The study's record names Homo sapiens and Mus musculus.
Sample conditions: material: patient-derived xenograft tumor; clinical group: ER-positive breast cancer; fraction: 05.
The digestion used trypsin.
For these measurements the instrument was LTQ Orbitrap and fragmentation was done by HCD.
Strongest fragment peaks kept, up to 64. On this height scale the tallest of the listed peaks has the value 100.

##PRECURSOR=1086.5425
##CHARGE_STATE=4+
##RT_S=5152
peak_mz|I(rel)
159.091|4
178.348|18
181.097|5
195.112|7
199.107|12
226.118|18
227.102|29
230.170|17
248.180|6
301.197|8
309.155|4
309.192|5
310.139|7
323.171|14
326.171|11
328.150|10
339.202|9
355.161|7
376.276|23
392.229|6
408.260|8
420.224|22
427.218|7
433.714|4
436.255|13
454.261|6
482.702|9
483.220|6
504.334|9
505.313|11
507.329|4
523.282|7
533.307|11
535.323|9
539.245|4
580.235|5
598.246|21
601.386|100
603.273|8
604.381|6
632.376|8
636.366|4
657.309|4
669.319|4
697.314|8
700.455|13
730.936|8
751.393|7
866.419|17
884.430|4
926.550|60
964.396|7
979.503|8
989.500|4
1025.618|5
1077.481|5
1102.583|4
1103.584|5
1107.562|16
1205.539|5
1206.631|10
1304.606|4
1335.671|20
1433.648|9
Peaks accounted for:
601.386 y3
926.550 y6
227.102 internal EP
376.276 y1
420.224 internal PPPQ
598.246 internal PGAEQD
1335.671 b10-H3PO4
226.118 internal PQ
230.170 whole tag
866.419 b6-H3PO4
1107.562 b8-H3PO4
323.171 internal PPQ
436.255 b2-H2O
700.455 y4
199.107 internal PT
533.307 internal PPPQI
326.171 internal VEP
328.150 internal PTE
1206.631 b9-H3PO4
482.702 b6^2+
1433.648 b10
339.202 internal PQI
535.323 internal PPQIV
504.334 y2
603.273 b8^2+
301.197 y3^2+
632.376 internal PPPQIV
730.936 y11^2+
979.503 b7-H3PO4
427.218 internal VPTE
964.396 b6
355.161 internal EPGA
523.282 b3-H3PO4
195.112 internal PP
310.139 internal PTE-H2O
751.393 b5-H3PO4
454.261 b2
483.220 internal PGAEQ
1025.618 y7
1205.539 b8
1077.481 b7
181.097 internal PT-H2O
539.245 b7^2+
433.714 b6-H3PO4^2+
636.366 b4-H3PO4
657.309 internal PTEVTE
1304.606 b9
First choice: [+229.1629]-SHS[+79.9663]LDDLQVEPGAEQDVPTEVTEPPPQIVPEVPQK[+229.1629]
Match probability: 0.80